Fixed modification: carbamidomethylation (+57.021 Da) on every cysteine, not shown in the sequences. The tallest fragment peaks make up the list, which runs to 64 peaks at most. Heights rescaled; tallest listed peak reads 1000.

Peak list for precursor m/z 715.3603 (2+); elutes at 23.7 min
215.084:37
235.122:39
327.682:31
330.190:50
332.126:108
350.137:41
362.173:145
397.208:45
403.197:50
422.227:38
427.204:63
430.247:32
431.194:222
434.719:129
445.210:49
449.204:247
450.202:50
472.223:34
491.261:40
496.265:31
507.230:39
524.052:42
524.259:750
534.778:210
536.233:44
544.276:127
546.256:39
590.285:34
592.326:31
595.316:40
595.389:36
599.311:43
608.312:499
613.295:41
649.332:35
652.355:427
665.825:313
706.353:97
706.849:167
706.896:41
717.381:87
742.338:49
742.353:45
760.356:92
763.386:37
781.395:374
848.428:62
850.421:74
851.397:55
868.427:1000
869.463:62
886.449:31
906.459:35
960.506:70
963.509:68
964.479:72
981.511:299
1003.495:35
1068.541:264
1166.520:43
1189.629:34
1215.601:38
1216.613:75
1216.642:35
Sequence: VDFSITDKPHDR
P(correct): 99%
Alternative assignments: nothing close
PTMs: none | Formula: C62H96N18O21 | Calculated monoisotopic mass: 1428.6997 Da | Mass error: +4.4 ppm | Explained intensity: 75% | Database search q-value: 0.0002 | Order taken from the database: T6-D7, H10-R12
Fragment assignments: 235.122 is internal-PH; 332.126 is internal-DFS-H2O; 350.137 is internal-DFS; 362.173 is b3+; 427.204 is y3+; 431.194 is b4-H2O+; 434.719 is y7++; 449.204 is b4+; 491.261 is y8++; 507.230 is y4-NH3+; 524.259 is y4+; 534.778 is y9++; 544.276 is b5-H2O+; 599.311 is y10-H2O++; 608.312 is y10++; 652.355 is y5+; 665.825 is y11++; 706.353 is prec-H2O++; 706.849 is prec-NH3++; 760.356 is b7-H2O+; 850.421 is y7-H2O+; 851.397 is y7-NH3+; 868.427 is y7+; 906.459 is b8+; 963.509 is y8-H2O+; 964.479 is y8-NH3+; 981.511 is y8+; 1068.541 is y9+; 1215.601 is y10+

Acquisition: The origin of the sample is Adineta vaga. The digestion used trypsin. Run on timsTOF Pro.